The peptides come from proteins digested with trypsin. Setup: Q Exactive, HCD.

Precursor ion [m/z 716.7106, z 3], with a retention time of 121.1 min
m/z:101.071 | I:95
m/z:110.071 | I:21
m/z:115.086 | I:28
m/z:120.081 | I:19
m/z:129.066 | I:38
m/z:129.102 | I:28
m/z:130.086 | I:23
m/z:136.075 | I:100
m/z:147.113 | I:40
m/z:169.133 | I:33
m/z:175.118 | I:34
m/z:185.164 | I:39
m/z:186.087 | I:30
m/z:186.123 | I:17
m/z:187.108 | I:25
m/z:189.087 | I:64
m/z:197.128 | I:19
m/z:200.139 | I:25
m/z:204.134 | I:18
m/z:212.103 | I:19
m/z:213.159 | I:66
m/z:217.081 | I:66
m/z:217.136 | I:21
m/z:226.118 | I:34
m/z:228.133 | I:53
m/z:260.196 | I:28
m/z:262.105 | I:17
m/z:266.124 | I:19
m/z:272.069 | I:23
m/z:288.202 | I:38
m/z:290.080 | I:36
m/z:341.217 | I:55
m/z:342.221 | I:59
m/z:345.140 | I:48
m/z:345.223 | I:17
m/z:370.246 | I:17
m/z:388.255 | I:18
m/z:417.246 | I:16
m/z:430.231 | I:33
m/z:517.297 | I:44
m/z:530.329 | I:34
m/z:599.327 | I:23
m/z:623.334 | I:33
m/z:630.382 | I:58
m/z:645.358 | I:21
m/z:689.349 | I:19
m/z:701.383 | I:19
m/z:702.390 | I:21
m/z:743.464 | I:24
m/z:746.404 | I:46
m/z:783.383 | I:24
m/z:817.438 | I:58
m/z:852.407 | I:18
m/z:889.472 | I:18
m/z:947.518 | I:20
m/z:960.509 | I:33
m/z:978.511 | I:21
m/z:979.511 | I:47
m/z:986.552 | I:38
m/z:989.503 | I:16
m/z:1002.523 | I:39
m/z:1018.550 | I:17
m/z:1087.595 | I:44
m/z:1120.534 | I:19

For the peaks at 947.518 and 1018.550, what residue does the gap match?
gap=71.032; residue=alanine (A); residue mass=71.037

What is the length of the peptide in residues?
It contains 20 residues.

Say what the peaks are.
175.118  y1
288.202  y2
417.246  y3
530.329  y4
645.358  y5
746.404  y6
817.438  y7
1002.523  y9
623.334  b5
947.518  b9
1018.550  b10
978.511  b19-H2O++
217.136  a2
101.071  imm(Q)
110.071  imm(H)

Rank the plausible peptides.
IMIHQPLGGAQGQATDIEIR (0.99)
Likely co-fragmented peptide: SEQTDQILEQLK [z=2] - y1 147.113, b2 217.081, y2 260.196, b3 345.140, y3 388.255, y4 517.297, y5 630.382, y6 743.464, y8 986.552, y9 1087.595